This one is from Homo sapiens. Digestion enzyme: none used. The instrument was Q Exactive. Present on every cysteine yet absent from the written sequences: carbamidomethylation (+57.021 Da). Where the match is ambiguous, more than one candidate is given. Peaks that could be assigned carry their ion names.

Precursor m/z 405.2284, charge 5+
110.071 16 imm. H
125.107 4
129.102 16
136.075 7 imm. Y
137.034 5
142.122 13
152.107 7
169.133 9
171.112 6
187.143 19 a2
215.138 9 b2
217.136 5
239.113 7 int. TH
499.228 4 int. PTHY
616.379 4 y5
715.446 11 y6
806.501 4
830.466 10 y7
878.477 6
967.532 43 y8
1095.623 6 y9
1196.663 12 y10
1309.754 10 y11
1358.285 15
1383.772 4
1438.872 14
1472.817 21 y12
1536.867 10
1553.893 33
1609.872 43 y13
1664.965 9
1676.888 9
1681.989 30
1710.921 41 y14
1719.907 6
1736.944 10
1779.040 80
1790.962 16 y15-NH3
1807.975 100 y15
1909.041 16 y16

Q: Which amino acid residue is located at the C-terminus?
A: Alanine (A).

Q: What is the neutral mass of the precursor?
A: With 1.00728 as the proton mass, (m/z − 1.00728) × 5 = 2021.106 Da.

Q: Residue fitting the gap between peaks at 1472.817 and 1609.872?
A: The match is histidine (H): gap 137.055, residue mass 137.059.

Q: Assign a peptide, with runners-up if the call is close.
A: LTPTHYLTKHDVERLKA
Confidence: very high
Not ruled out: n/a

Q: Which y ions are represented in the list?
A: y5, y6, y7, y8, y9, y10, y11, y12, y13, y14, y15 and y16.